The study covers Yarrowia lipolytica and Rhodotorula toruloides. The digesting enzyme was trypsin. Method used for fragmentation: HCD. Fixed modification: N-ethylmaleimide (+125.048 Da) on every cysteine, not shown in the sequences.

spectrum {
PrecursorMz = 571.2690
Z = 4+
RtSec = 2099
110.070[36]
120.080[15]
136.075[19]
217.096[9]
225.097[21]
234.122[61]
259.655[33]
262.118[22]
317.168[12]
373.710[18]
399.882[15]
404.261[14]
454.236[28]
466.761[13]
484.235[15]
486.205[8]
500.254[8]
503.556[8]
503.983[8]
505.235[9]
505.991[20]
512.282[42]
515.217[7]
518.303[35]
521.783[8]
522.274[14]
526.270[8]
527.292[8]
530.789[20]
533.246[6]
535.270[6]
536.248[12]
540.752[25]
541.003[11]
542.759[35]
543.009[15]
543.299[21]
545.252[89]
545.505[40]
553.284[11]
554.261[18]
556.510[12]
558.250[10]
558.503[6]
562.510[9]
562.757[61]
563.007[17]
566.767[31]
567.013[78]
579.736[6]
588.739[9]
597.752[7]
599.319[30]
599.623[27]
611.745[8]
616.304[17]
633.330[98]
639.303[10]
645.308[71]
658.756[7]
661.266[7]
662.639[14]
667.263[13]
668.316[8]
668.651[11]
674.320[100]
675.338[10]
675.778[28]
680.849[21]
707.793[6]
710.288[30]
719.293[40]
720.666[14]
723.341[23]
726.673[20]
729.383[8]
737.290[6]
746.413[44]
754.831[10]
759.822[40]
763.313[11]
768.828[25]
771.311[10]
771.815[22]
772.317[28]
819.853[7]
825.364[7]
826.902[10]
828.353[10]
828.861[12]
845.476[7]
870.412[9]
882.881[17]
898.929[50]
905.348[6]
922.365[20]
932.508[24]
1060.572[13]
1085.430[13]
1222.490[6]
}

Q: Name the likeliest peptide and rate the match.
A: NFSHGSYEYHQSVIDNTRK
Conf.: confident
Not ruled out: -

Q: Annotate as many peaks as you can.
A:
110.070: H immonium
120.080: F immonium
136.075: Y immonium
225.097: int SH
234.122: a2
259.655: y4²⁺
262.118: b2
317.168: y5²⁺
373.710: y6²⁺
399.882: y10³⁺
404.261: y3
454.236: y11³⁺
466.761: y8²⁺
484.235: y16⁴⁺
486.205: b4
505.991: y17⁴⁺
518.303: y4
521.783: y9-H2O²⁺
522.274: y9-NH3²⁺
530.789: y9²⁺
542.759: y18⁴⁺
543.009: y18⁴⁺+i
566.767: precursor-H2O⁴⁺
567.013: precursor-NH3⁴⁺
599.319: y10²⁺
599.623: y15³⁺
611.745: b10²⁺
616.304: y5-NH3
633.330: y5
645.308: y16³⁺
667.263: b11-NH3²⁺
674.320: y17³⁺
675.778: b11²⁺
680.849: y11²⁺
710.288: b12-H2O²⁺
719.293: b12²⁺
723.341: y18³⁺
729.383: y6-NH3
746.413: y6
759.822: b13-H2O²⁺
768.828: b13²⁺
825.364: b14²⁺
826.902: y13²⁺
845.476: y7
870.412: y14²⁺
882.881: b15²⁺
898.929: y15²⁺
905.348: b8-NH3
922.365: b8
932.508: y8
1060.572: y9
1085.430: b9
1222.490: b10